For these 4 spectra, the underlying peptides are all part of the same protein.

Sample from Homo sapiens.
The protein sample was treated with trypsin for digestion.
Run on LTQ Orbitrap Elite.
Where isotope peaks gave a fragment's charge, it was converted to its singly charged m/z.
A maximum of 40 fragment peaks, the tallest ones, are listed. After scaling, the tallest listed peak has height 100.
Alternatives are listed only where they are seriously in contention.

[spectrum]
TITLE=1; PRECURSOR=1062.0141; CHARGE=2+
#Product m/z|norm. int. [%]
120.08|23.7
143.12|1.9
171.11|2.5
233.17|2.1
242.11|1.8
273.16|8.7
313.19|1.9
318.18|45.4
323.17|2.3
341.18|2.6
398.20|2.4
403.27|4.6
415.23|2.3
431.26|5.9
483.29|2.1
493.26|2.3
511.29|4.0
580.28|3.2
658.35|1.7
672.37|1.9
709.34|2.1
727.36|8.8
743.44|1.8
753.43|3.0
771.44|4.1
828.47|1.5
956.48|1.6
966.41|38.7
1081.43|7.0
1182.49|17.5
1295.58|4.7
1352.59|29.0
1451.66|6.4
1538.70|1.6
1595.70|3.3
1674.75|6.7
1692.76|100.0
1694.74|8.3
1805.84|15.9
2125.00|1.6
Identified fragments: Imm-F (120.08) | a2 (143.12) | b2 (171.11) | int. PGS (242.11) | b3 (318.18) | int. PGSV (341.18) | int. PGSVG (398.20) | a4 (403.27) | int. FLPG (415.23) | b4 (431.26) | int. PGSVGI (511.29) | y5 (580.28) | b7 (672.37) | a8 (743.44) | b8-H2O (753.43) | b8 (771.44) | b9 (828.47) | y8 (966.41) | y9 (1081.43) | y10 (1182.49) | y11 (1295.58) | y12 (1352.59) | y13 (1451.66) | y14 (1538.70) | y15 (1595.70) | y16-H2O (1674.75) | y16 (1692.76) | y17 (1805.84)
Candidate peptides: {"GLFLPGSVGITDPC[Carbamidomethyl]ESGNFR": "99%"}

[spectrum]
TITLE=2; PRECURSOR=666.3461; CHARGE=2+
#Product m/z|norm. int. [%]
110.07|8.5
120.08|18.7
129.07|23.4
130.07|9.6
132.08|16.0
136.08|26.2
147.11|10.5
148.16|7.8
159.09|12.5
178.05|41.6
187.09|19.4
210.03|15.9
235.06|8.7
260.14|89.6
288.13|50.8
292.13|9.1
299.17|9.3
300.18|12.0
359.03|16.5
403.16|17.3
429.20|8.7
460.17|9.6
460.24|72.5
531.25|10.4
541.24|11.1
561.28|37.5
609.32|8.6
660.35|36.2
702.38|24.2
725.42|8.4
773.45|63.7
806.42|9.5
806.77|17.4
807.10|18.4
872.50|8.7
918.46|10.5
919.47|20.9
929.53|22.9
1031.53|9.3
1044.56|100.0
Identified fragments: y1 (147.11) | Imm-W (159.09) | a2 (260.14) | b2 (288.13) | b3 (403.16) | b4 (460.17) | y4 (460.24) | b5-H2O (541.24) | y5 (561.28) | y6 (660.35) | y7 (773.45) | y8 (872.50) | y9 (929.53) | y10 (1044.56)
Candidate peptides: {"TWDGVIVTPSEK": "99%"}

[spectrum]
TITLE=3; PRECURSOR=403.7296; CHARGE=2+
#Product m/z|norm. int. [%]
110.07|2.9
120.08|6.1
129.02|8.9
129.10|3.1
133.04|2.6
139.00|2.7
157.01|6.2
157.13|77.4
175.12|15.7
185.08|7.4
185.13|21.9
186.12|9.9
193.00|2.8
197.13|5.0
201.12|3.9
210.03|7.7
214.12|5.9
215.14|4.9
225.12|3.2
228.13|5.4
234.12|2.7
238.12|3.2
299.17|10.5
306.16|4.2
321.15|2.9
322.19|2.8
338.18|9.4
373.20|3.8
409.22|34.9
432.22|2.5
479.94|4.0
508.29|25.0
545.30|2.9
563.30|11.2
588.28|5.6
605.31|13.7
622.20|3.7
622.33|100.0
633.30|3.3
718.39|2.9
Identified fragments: a2 (157.13) | y1 (175.12) | b2 (185.13) | int. NV-CO (186.12) | int. NV (214.12) | int. LN (228.13) | b3 (299.17) | y2-NH3 (321.15) | y2 (338.18) | y3 (409.22) | y4 (508.29) | y5-NH3 (605.31) | y5 (622.33) | y6-NH3 (718.39)
Candidate peptides: {"ALNVAYR": "99%"}

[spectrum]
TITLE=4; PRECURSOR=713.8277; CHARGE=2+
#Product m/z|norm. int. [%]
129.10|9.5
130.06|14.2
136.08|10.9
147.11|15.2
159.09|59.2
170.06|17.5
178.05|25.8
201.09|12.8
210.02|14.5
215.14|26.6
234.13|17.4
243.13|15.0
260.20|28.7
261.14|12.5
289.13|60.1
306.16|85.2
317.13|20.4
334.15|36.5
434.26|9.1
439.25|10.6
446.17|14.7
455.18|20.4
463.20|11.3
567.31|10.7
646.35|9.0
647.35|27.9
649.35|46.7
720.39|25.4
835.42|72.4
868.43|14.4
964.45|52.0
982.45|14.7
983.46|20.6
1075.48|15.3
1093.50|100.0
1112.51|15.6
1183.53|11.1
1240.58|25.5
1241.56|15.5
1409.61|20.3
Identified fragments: y1-H2O (129.10) | y1 (147.11) | Imm-W (159.09) | a2 (306.16) | b2 (334.15) | y4 (434.26) | b3 (463.20) | y6 (649.35) | y7 (720.39) | y8 (835.42) | y9 (964.45) | y10-H2O (1075.48) | y10 (1093.50) | y11 (1240.58)
Candidate peptides: {"WFEEN[Deamidated]ASQSTVK": "99%"}

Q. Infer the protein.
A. Interleukin enhancer-binding factor 2 (ILF2, Q12905).

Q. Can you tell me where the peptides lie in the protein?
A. WFEENASQSTVK (210-221), ALNVAYR (263-269), GLFLPGSVGITDPCESGNFR (278-297), TWDGVIVTPSEK (345-356).

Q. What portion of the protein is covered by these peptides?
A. Covered: 51 of 390 residues = 13%.